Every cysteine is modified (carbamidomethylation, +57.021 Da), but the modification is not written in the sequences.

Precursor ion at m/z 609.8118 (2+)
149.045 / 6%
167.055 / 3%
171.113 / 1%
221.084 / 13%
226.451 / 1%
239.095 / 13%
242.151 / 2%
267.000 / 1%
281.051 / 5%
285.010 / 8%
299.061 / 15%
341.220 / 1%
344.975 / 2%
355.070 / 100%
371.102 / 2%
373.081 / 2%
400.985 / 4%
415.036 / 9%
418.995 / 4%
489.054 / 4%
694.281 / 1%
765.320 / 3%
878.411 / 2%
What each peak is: y6 at 694.281, y7 at 765.320, y8 at 878.411, b2 at 171.113, b3 at 242.151, b4 at 341.220
Assignment: LGAVIAN(deam)GDTMR
Match probability: 0.80
Observed mass: 1217.609 Da

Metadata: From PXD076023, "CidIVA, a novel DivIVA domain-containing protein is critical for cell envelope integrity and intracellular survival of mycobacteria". Experimental condition: organism: Mycobacterium smegmatis; material: cell lysate immunoprecipitate; treatment: anti-FLAG pull-down; time: 12 h growth. Proteolysis: trypsin. MS/MS on orbitrap, fragmentation by HCD.